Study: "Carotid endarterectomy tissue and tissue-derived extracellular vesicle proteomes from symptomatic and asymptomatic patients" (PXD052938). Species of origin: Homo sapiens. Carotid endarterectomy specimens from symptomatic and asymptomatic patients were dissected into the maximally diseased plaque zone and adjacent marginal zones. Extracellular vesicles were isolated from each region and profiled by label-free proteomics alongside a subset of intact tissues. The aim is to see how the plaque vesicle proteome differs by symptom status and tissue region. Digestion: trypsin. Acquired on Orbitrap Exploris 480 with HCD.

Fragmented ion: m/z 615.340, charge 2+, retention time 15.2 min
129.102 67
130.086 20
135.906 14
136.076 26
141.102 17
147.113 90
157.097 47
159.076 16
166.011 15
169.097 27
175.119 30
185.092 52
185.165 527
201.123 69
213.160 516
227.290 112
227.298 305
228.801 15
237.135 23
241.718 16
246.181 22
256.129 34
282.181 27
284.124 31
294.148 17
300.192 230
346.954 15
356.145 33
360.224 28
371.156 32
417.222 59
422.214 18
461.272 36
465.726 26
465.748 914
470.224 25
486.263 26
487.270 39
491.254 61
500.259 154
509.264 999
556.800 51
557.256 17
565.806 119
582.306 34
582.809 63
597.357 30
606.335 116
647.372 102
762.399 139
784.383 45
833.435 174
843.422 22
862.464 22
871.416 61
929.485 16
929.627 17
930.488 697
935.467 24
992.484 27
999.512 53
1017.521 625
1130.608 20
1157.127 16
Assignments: y1-H2O (129.102); y1-NH3 (130.086); int PA-CO (141.102); y1 (147.113); int SP-CO (157.097); int PA (169.097); int SP (185.092); a2 (185.165); int LS (201.123); b2 (213.160); y2 (246.181); int SPA (256.129); b3-H2O (282.181); int PAD (284.124); b3 (300.192); y3 (360.224); int SPAD (371.156); y7++ (417.222); y4 (461.272); y8++ (465.748); int PADK[Carboxymethyl] (470.224); y9-H2O++ (500.259); y9++ (509.264); y10-H2O++ (556.800); y10++ (565.806); p-H2O++ (606.335); y5 (647.372); y6 (762.399); y7 (833.435); y8 (930.488); y9-H2O (999.512); y9 (1017.521); y10 (1130.608)
Candidate: VLSPADK[Carboxymethyl]TNVK
Confidence: medium, 75%
Alternatives: none of these (very low, 25%)
Observed mass: 1228.665 Da